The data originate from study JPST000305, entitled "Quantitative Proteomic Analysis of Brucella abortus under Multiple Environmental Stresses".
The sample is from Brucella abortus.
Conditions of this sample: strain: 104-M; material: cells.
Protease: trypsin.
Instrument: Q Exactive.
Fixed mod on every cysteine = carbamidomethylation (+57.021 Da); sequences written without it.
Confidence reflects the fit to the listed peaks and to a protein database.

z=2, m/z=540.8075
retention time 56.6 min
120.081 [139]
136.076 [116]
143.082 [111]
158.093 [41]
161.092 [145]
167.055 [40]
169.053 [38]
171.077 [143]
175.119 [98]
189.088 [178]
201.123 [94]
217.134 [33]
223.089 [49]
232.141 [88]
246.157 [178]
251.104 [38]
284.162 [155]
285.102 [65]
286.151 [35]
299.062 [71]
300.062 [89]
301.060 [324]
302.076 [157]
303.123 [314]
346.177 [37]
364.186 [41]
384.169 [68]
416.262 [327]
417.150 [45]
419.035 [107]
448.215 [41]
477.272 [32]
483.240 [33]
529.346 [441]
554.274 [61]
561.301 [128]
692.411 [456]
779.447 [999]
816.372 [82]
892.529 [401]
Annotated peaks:
y1 +R: 175.119
y2 +G: 232.141
y4 +LA: 416.262
y5 +I: 529.346
y6 +Y: 692.411
y7 +S: 779.447
y8 +L: 892.529
b2 +ST: 189.088
y1-17: 158.093
y3-17: 286.151
b2-18: 171.077
b3-18: 284.162
a2: 161.092
internal-LS: 201.123
internal-SY: 251.104
internal-LSY-18: 346.177
internal-LSY: 364.186
internal-LSYI: 477.272
immonium Y: 136.076
Leading candidate: STLSYILAGR
Estimated probability: 99%
Theoretical neutral mass: 1079.5975 Da
Error: +2.7 ppm
Share of listed intensity explained: 64%
Backbone bonds with an ion: 7 of 9
Precursor neutral mass: 1079.600 Da
Looks chimeric with: M(+15.99)HVVAFDPFLSDAR [z=3] - y2 246.157, b2 285.102, b3 384.169, y4 448.215, b4 483.240, b5 554.274, y5 561.301, b7 816.372